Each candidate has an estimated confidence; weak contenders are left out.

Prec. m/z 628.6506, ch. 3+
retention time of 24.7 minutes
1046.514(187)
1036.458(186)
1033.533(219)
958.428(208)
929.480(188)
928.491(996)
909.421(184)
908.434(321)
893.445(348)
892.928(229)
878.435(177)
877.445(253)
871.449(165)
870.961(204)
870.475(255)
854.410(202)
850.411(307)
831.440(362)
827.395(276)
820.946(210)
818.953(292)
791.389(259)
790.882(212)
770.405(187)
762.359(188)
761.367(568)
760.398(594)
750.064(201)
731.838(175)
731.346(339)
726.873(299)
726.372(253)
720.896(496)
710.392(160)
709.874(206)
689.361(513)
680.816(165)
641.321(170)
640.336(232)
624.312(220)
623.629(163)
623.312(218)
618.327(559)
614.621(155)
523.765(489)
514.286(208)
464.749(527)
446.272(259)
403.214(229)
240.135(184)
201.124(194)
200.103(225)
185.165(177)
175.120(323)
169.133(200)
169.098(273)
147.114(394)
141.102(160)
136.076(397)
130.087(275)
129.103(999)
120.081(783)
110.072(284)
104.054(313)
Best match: RVGFEGDFVTHDTYLK
Assignment confidence: probable
Mods: none | Molecular formula: C86H126N22O26 | Source protein: Aminopeptidase YpdF (DEACI_2490, A0A8S0WGS5) | Residues: 93-108 | Species: Acididesulfobacillus acetoxydans | Precursor neutral mass: 1882.930 Da
Peaks accounted for:
ion	m/z
imm(H)	110.072
imm(F)	120.081
y1-H2O	129.103
y1-NH3	130.087
imm(Y)	136.076
y1	147.114
b11++	623.312
b12++	680.816
b13++	731.346
b7	761.367
y7	877.445
b8	908.434

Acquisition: Material from Acididesulfobacillus acetoxydans was analysed. Recorded for this sample: strain: DSM 29876; material: cells; medium: anoxic basal medium with glycerol and yeast extract; time: mid-exponential phase; treatment: nitrate as electron acceptor (20 mM nitrate). The proteins were cleaved with trypsin. Instrument: Orbitrap Exploris 480 (fragmentation by HCD).